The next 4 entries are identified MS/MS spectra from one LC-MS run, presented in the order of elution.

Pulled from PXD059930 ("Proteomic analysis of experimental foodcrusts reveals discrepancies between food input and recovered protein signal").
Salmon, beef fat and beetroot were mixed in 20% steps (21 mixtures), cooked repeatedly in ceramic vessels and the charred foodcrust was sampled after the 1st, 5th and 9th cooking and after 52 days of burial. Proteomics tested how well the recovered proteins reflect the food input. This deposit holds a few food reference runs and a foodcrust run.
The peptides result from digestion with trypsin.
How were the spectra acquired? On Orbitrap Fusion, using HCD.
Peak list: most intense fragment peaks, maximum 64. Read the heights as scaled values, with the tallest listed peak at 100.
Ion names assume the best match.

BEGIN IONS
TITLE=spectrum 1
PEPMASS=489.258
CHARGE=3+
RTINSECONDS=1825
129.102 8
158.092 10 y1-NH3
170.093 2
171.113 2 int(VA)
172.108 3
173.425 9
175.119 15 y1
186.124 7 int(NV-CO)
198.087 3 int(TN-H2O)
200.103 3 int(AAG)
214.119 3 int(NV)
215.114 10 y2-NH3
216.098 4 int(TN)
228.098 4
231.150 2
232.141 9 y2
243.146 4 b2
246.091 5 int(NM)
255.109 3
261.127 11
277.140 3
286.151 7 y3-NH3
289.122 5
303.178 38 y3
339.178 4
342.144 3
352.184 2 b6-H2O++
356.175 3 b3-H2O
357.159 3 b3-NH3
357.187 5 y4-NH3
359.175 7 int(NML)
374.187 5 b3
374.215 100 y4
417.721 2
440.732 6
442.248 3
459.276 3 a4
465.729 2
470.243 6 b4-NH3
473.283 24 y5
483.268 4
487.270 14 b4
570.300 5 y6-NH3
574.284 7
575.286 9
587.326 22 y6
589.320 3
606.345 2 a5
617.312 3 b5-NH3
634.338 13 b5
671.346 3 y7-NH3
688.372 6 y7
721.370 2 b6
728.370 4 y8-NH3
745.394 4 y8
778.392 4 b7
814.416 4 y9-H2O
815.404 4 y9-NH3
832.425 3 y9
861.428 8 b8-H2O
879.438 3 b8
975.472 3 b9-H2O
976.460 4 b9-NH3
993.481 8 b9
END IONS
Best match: KNMLFSGTNVAAGR - high, 99%
Precursor neutral mass: 1464.752 Da

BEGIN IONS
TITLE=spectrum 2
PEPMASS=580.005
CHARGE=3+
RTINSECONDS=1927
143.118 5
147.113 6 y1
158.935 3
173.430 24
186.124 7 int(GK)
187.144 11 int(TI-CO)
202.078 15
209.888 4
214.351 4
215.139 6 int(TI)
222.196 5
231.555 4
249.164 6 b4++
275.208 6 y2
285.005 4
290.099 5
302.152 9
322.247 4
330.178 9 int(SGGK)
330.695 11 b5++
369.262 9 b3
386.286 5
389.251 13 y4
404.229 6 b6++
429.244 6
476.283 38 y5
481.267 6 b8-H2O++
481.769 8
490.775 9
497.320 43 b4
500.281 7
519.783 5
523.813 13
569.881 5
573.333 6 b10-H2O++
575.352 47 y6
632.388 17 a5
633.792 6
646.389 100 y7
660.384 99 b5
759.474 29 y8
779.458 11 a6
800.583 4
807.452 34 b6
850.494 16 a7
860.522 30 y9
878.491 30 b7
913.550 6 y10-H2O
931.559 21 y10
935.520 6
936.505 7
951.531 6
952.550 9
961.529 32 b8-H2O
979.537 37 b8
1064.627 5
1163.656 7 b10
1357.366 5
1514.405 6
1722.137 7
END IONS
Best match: RVIQYFATIAVSGGKK - high, 99%
Precursor neutral mass: 1736.993 Da

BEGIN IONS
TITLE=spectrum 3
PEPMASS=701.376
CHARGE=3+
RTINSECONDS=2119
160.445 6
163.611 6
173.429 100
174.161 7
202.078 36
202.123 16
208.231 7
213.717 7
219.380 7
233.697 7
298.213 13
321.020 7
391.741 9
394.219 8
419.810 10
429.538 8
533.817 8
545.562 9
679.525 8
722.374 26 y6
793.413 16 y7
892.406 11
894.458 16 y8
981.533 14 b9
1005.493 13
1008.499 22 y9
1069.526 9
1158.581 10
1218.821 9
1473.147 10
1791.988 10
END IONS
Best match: LKKDDPIGNLNTAFEVAEK - fairly high, 90%
Precursor neutral mass: 2101.106 Da

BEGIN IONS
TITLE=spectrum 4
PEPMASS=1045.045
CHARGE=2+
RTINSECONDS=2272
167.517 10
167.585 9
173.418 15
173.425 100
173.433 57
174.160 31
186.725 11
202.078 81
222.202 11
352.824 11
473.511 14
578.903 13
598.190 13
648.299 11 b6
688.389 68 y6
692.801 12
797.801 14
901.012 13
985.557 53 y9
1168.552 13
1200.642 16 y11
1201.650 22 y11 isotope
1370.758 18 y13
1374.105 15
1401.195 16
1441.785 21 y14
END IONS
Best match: VYAENAAGLSQPSIPTELTK - fairly high, 90%
Precursor neutral mass: 2088.075 Da